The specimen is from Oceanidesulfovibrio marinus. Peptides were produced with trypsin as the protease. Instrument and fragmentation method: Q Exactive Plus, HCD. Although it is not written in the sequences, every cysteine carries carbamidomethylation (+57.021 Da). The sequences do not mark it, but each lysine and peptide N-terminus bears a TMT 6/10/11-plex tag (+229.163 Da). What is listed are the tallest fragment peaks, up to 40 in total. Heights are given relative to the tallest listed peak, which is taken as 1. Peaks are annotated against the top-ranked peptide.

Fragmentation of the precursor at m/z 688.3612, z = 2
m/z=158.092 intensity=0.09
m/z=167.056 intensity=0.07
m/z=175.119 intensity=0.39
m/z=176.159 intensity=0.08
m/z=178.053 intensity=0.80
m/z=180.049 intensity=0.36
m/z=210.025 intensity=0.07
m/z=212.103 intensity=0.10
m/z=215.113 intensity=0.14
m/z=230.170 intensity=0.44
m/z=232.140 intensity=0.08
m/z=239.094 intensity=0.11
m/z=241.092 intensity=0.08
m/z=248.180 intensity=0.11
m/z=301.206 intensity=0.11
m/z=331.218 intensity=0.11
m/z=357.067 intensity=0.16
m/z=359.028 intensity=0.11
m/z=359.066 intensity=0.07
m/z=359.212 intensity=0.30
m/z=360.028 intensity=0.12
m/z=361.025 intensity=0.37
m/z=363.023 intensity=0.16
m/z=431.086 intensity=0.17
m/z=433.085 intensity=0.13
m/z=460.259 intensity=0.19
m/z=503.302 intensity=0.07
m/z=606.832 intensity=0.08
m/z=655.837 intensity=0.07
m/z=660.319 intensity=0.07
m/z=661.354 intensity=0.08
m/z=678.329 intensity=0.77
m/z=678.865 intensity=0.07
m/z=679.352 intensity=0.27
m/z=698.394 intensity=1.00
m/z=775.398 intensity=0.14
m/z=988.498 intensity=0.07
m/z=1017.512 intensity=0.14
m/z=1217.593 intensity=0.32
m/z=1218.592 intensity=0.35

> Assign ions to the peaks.
698.394,y7+
678.329,b3+
230.170,whole tag
175.119,y1+
359.212,b1+
679.352,parent-H2O++
460.259,b2+
215.113,y2-NH3+
1017.512,y9+
331.218,a1+
212.103,int. PN
158.092,y1-NH3+
232.140,y2+
988.498,b6+
660.319,b3-H2O+

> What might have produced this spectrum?
ETW[Dioxidation]PNVGVGR [90%]

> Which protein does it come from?
Hydroxylamine oxidoreductase (E8L03_19655, A0ABX6NL64), residues 160 to 169.

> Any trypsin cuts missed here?
None were missed.

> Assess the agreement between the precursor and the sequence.
From the calculated m/z, 688.3620, an error of -1.2 ppm follows.

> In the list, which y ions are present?
y1, y2, y7 and y9.